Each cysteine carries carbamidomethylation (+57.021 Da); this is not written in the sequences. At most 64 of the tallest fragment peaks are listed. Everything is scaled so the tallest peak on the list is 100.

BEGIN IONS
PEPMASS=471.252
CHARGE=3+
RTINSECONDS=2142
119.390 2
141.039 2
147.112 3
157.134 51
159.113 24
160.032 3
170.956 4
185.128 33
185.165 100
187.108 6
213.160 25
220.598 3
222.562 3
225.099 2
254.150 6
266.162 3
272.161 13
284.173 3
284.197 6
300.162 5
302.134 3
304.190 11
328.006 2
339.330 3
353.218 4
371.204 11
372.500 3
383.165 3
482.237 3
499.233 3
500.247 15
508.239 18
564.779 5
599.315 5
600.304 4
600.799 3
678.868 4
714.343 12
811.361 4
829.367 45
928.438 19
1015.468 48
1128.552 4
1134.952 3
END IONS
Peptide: VIALSVDDVESHK (secure, 99%)
Theoretical neutral mass: 1410.7355 Da; Backbone bonds with an ion: 11 of 12; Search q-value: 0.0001; Protein match: Rehydrin (slr1198, P73348); Residues: 66-78; Residues the ladder does not order: V1-I2
Annotation: y1 147.112, int IA-CO 157.134, int SV-CO 159.113, int IA 185.128, a2 185.165, int SV 187.108, b2 213.160, int SH 225.099, int ALS-H2O 254.150, y2-H2O 266.162, int ALS 272.161, y2 284.173, b3 284.197, y5 2+ 300.162, int SVD 302.134, y3 371.204, y4-H2O 482.237, y9-H2O 2+ 499.233, y4 500.247, y9 2+ 508.239, y10 2+ 564.779, y5 599.315, y11 2+ 600.304, y6 714.343, y7-H2O 811.361, y7 829.367, y8 928.438, y9 1015.468, y10 1128.552

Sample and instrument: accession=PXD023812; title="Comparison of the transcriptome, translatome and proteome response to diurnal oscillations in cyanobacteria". Taxonomy: Synechocystis sp. PCC 6803 substr. GT-I. Conditions of this sample: strain: PCC 6803 substrain GT-I; material: cells; medium: BG-11; setting: turbidostat photobioreactor, artificial day-night light regime, 7% CO2. Proteolysis: trypsin. Spectra from Q Exactive HF, fragmentation method HCD.